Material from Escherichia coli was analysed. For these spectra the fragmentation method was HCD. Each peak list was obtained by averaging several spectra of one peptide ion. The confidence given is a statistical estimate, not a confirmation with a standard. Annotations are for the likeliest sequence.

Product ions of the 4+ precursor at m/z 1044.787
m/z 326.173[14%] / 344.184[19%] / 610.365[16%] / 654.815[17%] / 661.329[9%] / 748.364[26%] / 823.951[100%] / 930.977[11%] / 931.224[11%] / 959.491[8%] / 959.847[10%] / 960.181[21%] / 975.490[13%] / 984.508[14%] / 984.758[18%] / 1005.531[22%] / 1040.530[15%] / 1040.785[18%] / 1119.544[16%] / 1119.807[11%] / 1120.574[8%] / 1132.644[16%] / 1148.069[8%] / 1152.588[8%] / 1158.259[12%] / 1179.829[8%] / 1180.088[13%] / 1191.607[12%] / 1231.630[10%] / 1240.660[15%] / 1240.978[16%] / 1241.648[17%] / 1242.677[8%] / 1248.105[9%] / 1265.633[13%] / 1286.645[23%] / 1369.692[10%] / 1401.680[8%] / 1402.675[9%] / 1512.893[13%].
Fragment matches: b(3)-18 = 326.173; b(3) = 344.184; y(10)^2+ = 610.365; y(14)^2+ = 823.951; y(25)^3+ = 959.847; y(25)^3+ M+1 = 960.181; y(26)^3+ = 1005.531; precursor-17^4+ = 1040.530; precursor-17^4+ M+1 = 1040.785; y(31)^3+ = 1191.607; b(22)^2+ = 1265.633
Interpretation: IETLFTNDLDHGPYISETLRVDPTNDRLSALVEIYR (60%); alternatively another sequence or form (40%)